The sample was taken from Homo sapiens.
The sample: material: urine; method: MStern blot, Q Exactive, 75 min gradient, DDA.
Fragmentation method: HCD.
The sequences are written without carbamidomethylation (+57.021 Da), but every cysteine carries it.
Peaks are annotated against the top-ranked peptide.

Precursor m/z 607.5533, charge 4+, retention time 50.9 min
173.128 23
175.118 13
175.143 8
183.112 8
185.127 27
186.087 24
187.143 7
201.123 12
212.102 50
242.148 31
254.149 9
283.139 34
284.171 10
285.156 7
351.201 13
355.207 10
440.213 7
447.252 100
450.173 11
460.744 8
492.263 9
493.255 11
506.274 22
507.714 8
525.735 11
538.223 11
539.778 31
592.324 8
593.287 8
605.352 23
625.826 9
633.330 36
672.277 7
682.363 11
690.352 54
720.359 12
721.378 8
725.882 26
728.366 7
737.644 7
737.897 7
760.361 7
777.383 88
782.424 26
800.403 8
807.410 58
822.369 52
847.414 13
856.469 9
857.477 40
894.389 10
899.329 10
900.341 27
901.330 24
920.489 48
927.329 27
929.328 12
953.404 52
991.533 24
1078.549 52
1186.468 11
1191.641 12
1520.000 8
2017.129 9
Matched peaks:
m/z 186.087: b_2
m/z 242.148: internal-AVA
m/z 283.139: internal-PNA
m/z 284.171: y_2
m/z 285.156: b_3
m/z 355.207: y_3
m/z 460.744: y_8(2+)
m/z 492.263: y_4
m/z 493.255: b_5
m/z 525.735: b_10(2+)
m/z 539.778: y_10(2+)
m/z 592.324: b_6
m/z 605.352: y_5
m/z 807.410: y_7
m/z 822.369: b_8
m/z 920.489: y_8
m/z 953.404: b_9
m/z 991.533: y_9
m/z 1078.549: y_10
m/z 1191.641: y_11
Best hit: NAVAHVDDMPNALSALSDLHAHK picked at isotope +1, fairly high, 90%
Protein: Hemoglobin subunit alpha (HBA1, P69905)
Species: Homo sapiens
Precursor neutral mass: 2426.184 Da (M+1 peak)